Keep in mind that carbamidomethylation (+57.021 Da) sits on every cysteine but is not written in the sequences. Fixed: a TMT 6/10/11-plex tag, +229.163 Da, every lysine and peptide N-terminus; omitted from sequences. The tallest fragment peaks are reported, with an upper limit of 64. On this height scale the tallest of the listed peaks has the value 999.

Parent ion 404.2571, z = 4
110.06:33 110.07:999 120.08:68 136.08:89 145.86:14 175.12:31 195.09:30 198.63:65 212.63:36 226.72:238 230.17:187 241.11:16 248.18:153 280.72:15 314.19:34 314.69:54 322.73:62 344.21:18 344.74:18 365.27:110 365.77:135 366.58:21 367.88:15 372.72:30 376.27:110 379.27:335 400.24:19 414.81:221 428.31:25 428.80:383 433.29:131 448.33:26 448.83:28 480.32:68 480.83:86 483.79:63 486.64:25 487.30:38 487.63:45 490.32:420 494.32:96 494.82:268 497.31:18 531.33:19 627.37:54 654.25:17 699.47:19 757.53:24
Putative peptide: KGLVMHGGK - 99%
PTMs: only the fixed ones; Precursor error: -3.9 ppm; Cleavages seen: 7 of 8; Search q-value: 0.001; Observed mass: 1612.999 Da; Order taken from the database: K1-G2
Explained peaks:
Imm-H 110.07
HG internal 195.09
tag ion 230.17
y4²⁺ 314.19
b2²⁺ 322.73
y1 376.27
b3²⁺ 379.27
b4²⁺ 428.80
y2 433.29
y3 490.32
b5²⁺ 494.32
y4 627.37
b3 757.53

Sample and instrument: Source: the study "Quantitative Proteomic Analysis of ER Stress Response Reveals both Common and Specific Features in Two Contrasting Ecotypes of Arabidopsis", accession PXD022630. Species: Arabidopsis thaliana. The peptides come from proteins digested with trypsin. Instrument: Q Exactive; fragmentation: HCD.